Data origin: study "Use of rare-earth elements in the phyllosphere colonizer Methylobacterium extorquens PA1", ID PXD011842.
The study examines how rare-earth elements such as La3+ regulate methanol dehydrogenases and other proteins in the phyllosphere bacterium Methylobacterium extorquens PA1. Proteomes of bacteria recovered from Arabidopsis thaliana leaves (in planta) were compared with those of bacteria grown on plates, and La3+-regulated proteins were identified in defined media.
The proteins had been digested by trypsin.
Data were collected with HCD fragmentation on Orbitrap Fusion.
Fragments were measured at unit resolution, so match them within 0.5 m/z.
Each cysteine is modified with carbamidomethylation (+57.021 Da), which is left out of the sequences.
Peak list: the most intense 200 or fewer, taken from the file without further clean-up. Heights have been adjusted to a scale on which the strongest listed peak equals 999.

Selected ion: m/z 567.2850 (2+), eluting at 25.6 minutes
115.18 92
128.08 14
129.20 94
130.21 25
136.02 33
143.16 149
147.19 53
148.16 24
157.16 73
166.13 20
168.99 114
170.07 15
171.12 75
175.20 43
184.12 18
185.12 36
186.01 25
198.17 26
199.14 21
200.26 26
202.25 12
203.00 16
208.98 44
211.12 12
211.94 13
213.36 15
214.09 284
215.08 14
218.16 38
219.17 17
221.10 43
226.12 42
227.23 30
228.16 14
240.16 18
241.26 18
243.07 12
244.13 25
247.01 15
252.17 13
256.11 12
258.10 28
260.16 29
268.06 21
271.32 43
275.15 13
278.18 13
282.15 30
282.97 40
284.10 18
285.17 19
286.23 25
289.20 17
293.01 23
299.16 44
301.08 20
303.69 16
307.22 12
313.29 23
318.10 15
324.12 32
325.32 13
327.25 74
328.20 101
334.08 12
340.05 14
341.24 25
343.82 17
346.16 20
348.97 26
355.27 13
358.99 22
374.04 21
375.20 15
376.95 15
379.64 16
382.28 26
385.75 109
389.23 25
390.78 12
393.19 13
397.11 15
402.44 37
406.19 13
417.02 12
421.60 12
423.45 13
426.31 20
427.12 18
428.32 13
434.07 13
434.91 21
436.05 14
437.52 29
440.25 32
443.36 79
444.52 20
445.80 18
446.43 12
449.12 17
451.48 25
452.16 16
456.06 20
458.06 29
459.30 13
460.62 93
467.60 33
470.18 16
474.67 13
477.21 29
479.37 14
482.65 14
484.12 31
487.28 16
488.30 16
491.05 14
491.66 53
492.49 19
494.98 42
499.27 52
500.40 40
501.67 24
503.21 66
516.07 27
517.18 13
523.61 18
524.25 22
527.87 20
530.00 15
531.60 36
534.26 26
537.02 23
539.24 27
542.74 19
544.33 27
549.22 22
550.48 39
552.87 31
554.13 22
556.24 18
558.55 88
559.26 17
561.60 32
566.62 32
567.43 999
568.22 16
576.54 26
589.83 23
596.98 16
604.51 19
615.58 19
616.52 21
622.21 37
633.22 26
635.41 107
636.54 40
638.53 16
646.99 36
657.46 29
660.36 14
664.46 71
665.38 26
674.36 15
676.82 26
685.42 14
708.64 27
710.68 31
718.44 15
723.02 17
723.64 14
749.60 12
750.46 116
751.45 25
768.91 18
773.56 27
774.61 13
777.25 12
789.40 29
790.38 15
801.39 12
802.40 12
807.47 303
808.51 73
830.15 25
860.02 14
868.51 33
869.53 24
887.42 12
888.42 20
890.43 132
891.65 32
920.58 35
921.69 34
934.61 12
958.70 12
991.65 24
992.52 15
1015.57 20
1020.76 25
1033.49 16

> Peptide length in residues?
Residue count: 12.

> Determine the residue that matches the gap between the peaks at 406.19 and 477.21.
That is a gap of 71.02, so it matches alanine (A) (residue mass 71.04).

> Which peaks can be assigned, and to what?
115.18 = a2; 129.20 = y1-H2O; 143.16 = b2; 147.19 = y1; 214.09 = b3; 275.15 = y2; 327.25 = b4; 389.23 = y3-NH3; 406.19 = y3; 460.62 = y9 2+; 477.21 = y4; 499.27 = b6; 534.26 = y5; 558.55 = prec-H2O 2+; 635.41 = y6; 636.54 = y6 13C; 657.46 = b8; 750.46 = y7; 751.45 = y7 13C; 789.40 = y8-H2O; 790.38 = y8-H2O 13C; 807.47 = y8; 808.51 = y8 13C; 920.58 = y9; 991.65 = y10; 992.52 = y10 13C

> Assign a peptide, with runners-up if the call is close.
1. AAALGDTGAMQK - 99%

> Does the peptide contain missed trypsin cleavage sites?
None.

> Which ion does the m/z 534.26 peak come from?
Ion y5 is the peak at m/z 534.26: the last 5 residues (GAMQK), charge 1+.